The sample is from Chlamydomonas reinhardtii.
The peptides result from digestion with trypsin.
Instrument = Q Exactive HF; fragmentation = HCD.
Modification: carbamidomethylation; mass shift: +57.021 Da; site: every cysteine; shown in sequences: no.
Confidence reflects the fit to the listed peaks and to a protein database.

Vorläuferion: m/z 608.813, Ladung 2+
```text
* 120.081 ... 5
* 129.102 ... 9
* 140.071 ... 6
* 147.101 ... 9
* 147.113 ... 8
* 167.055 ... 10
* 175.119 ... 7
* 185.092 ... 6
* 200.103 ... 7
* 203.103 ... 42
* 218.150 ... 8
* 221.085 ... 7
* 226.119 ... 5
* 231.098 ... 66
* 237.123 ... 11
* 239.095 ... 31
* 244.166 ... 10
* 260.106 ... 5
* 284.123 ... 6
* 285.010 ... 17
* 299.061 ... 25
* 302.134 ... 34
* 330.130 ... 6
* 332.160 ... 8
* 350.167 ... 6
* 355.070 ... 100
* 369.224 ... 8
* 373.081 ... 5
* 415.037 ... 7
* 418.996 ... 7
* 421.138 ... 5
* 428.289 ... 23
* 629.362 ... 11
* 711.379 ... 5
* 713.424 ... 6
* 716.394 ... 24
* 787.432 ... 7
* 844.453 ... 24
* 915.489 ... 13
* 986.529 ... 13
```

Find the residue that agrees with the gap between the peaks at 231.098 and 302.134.
A residue mass of 71.037, that of alanine (A), matches the observed gap of 71.036.

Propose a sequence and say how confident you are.
TEAAGASGGSPLAK
Est. probability: 99%
Other contenders: n/a

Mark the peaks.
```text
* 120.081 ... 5 ?
* 129.102 ... 9 y1-H2O
* 140.071 ... 6 ?
* 147.101 ... 9 ?
* 147.113 ... 8 y1
* 167.055 ... 10 ?
* 175.119 ... 7 ?
* 185.092 ... 6 int(SP)
* 200.103 ... 7 int(AAG)
* 203.103 ... 42 a2
* 218.150 ... 8 y2
* 221.085 ... 7 ?
* 226.119 ... 5 ?
* 231.098 ... 66 b2
* 237.123 ... 11 ?
* 239.095 ... 31 ?
* 244.166 ... 10 ?
* 260.106 ... 5 ?
* 284.123 ... 6 b3-H2O
* 285.010 ... 17 ?
* 299.061 ... 25 ?
* 302.134 ... 34 b3
* 330.130 ... 6 ?
* 332.160 ... 8 ?
* 350.167 ... 6 ?
* 355.070 ... 100 ?
* 369.224 ... 8 ?
* 373.081 ... 5 ?
* 415.037 ... 7 ?
* 418.996 ... 7 ?
* 421.138 ... 5 ?
* 428.289 ... 23 y4
* 629.362 ... 11 y7
* 711.379 ... 5 ?
* 713.424 ... 6 ?
* 716.394 ... 24 y8
* 787.432 ... 7 y9
* 844.453 ... 24 y10
* 915.489 ... 13 y11
* 986.529 ... 13 y12
```

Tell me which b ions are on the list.
b2 and b3.